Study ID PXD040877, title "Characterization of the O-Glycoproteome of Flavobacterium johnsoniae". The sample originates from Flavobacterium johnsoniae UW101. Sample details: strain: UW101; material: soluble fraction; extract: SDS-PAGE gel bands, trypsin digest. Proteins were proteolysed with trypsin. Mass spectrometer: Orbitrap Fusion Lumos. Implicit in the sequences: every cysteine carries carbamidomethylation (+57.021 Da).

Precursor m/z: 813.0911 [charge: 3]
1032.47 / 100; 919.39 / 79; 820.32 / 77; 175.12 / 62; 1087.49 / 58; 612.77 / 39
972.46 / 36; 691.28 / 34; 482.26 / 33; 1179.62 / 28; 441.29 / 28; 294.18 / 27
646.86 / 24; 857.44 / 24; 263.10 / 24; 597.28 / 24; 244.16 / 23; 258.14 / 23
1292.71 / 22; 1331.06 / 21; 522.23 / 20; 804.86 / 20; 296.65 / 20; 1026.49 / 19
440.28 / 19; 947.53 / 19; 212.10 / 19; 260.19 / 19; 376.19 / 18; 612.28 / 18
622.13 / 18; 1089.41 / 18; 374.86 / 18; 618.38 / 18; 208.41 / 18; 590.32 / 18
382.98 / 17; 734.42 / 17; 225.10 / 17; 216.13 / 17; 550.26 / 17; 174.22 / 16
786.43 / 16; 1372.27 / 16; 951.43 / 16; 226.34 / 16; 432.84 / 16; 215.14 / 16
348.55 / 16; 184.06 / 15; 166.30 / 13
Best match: SKEIAHLGLTELILVESM[Dioxidation]HER
Probability correct: 0.40
Next best: other (confidence 0.60)
Observed mass: 2436.251 Da
Labelled peaks: 175.12 = y1+, 216.13 = b2+, 590.32 = b11++, 646.86 = b12++, 691.28 = y5+, 820.32 = y6+, 919.39 = y7+, 1032.47 = y8+, 1179.62 = b11+, 1292.71 = b12+